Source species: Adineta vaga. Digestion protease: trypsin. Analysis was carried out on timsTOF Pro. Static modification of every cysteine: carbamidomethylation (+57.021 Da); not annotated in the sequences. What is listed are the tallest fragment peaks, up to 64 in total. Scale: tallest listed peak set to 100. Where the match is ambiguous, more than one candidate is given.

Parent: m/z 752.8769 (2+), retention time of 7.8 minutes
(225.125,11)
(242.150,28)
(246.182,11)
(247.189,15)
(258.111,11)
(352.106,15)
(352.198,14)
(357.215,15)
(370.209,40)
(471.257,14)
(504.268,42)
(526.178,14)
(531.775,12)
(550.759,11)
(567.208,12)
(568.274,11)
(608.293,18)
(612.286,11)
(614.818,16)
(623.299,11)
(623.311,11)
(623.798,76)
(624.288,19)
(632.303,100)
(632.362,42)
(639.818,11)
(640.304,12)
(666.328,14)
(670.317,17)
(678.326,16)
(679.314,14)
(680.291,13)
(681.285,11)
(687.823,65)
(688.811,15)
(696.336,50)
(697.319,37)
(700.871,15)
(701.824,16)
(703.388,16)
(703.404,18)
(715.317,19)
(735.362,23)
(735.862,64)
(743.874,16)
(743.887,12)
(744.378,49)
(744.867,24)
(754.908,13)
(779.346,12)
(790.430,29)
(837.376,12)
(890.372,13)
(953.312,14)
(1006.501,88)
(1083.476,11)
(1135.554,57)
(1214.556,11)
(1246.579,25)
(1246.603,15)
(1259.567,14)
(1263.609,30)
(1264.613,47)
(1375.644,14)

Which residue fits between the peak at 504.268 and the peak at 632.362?
Delta = 128.094; match: lysine (K) (residue mass 128.095).

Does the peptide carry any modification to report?
No, nothing to report.

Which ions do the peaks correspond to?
{"y11++": 632.303, "y9": 1006.501, "y11-NH3++": 623.798, "y12-NH3++": 687.823, "y10": 1135.554, "y12++": 696.336, "precursor-NH3++": 744.378, "y11 isotope": 1264.613, "y5": 632.362, "y4": 504.268, "b3": 370.209, "b6-H2O": 697.319, "y11": 1263.609, "y7": 790.430, "b2": 242.150, "y11-NH3": 1246.579, "b6": 715.317, "y6": 703.404, "precursor-H2O++": 743.874, "y3-H2O": 357.215, "y6++": 352.198, "b11": 1259.567, "b2-NH3": 225.125, "QE internal": 258.111, "y10++": 568.274, "y11-H2O++": 623.299, "y2": 246.182}

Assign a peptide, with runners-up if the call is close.
* LQQESESAKEEVK (confidence 0.99)